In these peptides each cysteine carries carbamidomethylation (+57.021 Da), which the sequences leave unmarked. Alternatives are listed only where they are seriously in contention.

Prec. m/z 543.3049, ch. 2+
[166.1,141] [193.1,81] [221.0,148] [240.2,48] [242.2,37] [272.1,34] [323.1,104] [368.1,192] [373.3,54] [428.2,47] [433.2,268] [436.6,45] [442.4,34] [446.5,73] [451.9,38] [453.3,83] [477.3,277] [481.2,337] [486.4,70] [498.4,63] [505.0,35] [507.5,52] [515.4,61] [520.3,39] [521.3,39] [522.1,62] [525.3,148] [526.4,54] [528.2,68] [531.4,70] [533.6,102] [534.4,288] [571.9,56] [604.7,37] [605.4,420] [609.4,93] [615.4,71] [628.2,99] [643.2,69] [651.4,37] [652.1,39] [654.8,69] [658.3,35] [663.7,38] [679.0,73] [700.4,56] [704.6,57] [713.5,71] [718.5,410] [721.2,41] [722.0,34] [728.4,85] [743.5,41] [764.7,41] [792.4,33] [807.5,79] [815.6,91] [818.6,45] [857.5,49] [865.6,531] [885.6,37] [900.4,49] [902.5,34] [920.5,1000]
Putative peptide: GYFIKPTIF
Probability: 0.99
Also possible: none close
Mods: none; Elemental formula: C56H80N10O12; Share of listed intensity explained: 62%; From protein: 1-pyrroline-5-carboxylate dehydrogenase 2 (putC, P94391); Protein positions: 395-403; Precursor neutral mass: 1084.595 Da; Specificity: one end was not made by the enzyme
Ions assigned:
y1: 166.1
a2: 193.1
b2: 221.0
b3: 368.1
y7^2: 433.2
a4: 453.3
y4: 477.3
b4: 481.2
prec-H2O^2: 534.4
y5: 605.4
b5: 609.4
y6-H2O: 700.4
y6: 718.5
b7: 807.5
y7: 865.6
b8-H2O: 902.5
b8: 920.5

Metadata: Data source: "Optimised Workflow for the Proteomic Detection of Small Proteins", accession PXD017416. Sample source (organism): Bacillus subtilis subsp. subtilis str. 168. Sample details: strain: 168 trp+; material: cells; extract: trypsin digest; method: LTQ Orbitrap Elite, CID. Digestion was done with trypsin. The fragments were produced by CID. Low-resolution MS/MS; allow 0.5 m/z on fragment masses.